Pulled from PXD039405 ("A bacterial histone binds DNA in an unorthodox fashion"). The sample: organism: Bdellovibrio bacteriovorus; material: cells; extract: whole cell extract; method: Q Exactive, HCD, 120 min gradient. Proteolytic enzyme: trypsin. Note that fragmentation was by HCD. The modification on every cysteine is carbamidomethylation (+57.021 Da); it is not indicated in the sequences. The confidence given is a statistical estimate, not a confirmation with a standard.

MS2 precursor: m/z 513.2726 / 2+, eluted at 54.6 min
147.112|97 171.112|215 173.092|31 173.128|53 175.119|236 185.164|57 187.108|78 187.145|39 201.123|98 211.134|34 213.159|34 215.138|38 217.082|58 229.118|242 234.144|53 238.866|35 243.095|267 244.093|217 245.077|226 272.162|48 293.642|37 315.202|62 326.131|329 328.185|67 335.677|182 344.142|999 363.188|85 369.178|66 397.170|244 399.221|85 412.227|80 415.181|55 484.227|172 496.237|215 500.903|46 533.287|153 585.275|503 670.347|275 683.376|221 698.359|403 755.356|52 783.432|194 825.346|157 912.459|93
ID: LDVLTGHDR
Match probability: 99%
Modified residues: none
Molecular formula: C43H72N14O15
Precursor mass error: +0.5 ppm
Share of listed intensity explained: 28%
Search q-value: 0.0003
Residues whose order the peaks leave open: G6-D8
Matched peaks:
147.112|97[?] 171.112|215[?] 173.092|31[?] 173.128|53[?] 175.119|236[y1] 185.164|57[?] 187.108|78[?] 187.145|39[?] 201.123|98[a2] 211.134|34[?] 213.159|34[?] 215.138|38[?] 217.082|58[?] 229.118|242[b2] 234.144|53[?] 238.866|35[?] 243.095|267[?] 244.093|217[?] 245.077|226[?] 272.162|48[internal LTG] 293.642|37[?] 315.202|62[?] 326.131|329[?] 328.185|67[b3] 335.677|182[?] 344.142|999[?] 363.188|85[?] 369.178|66[?] 397.170|244[?] 399.221|85[y7^2] 412.227|80[?] 415.181|55[?] 484.227|172[y4] 496.237|215[?] 500.903|46[?] 533.287|153[?] 585.275|503[y5] 670.347|275[?] 683.376|221[?] 698.359|403[y6] 755.356|52[?] 783.432|194[?] 825.346|157[?] 912.459|93[y8]